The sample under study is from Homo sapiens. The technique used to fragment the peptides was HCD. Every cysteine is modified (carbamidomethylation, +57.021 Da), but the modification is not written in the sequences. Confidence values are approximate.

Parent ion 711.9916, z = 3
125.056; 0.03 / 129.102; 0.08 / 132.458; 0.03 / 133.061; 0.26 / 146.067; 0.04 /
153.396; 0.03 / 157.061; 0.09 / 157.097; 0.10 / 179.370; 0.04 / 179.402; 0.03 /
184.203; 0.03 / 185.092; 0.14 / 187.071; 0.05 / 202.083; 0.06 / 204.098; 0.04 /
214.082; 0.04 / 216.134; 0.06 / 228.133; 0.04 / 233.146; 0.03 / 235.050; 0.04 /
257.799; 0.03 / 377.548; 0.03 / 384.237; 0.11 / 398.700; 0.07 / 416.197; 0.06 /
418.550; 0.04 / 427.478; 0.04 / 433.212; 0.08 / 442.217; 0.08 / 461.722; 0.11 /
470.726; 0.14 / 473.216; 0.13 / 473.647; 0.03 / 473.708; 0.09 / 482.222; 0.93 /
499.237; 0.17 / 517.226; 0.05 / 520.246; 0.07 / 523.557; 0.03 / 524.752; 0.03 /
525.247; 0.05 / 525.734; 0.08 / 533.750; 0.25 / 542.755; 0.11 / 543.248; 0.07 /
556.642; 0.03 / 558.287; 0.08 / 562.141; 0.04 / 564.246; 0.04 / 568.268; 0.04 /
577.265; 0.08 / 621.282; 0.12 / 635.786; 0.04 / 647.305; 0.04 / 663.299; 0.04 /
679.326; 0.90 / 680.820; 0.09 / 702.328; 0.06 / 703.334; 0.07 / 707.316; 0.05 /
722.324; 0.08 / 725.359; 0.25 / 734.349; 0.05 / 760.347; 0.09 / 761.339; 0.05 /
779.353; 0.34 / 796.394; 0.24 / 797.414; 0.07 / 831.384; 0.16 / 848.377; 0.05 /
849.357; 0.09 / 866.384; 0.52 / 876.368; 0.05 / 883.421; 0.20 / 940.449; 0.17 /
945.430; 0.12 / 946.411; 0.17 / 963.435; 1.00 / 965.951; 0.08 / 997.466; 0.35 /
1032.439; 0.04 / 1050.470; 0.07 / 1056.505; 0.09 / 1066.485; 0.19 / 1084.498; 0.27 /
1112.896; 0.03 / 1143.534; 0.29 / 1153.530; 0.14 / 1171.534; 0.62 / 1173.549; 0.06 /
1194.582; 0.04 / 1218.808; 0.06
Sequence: VQRPEDASGGSSPSGTSKSDAN
Reliability: very high
Mods: none; Calculated monoisotopic mass: 2132.9570 Da; Share of listed intensity explained: 74%; Backbone bonds with an ion: 15 of 21; Source protein: Ena/VASP-like protein (EVL, Q9UI08); Taxon: Homo sapiens; Order not fixed by the main ion series: V1-Q2, P4-D6, S17-D20
Peak assignments:
  133.061 y(1) +N
  204.098 y(2) +A
  621.282 y(6)
  722.324 y(7) +T
  779.353 y(8) +G
  866.384 y(9) +S
  963.435 y(10) +P
  482.222 y(10)²⁺
  1050.470 y(11) +S
  525.734 y(11)²⁺
  228.133 b(2) +VQ
  384.237 b(3) +R
  725.359 b(6) +PED
  796.394 b(7) +A
  398.700 b(7)²⁺
  883.421 b(8) +S
  442.217 b(8)²⁺
  940.449 b(9) +G
  470.726 b(9)²⁺
  997.466 b(10) +G
  499.237 b(10)²⁺
  1084.498 b(11) +S
  542.755 b(11)²⁺
  1171.534 b(12) +S
  965.951 b(20)²⁺
  187.071 y(2)-NH3
  517.226 y(5)-NH3
  761.339 y(8)-H2O
  848.377 y(9)-H2O
  849.357 y(9)-NH3
  945.430 y(10)-H2O
  946.411 y(10)-NH3
  473.216 y(10)-H2O²⁺
  473.708 y(10)-NH3²⁺
  433.212 b(8)-H2O²⁺
  461.722 b(9)-H2O²⁺
  1066.485 b(11)-H2O
  533.750 b(11)-H2O²⁺
  1153.530 b(12)-H2O
  577.265 b(12)-H2O²⁺
  1056.505 a(11)
  1143.534 a(12)
  157.097 internal SP-CO
  185.092 internal SP
  202.083 internal SGG
  216.134 internal SK
  558.287 internal PSGTSK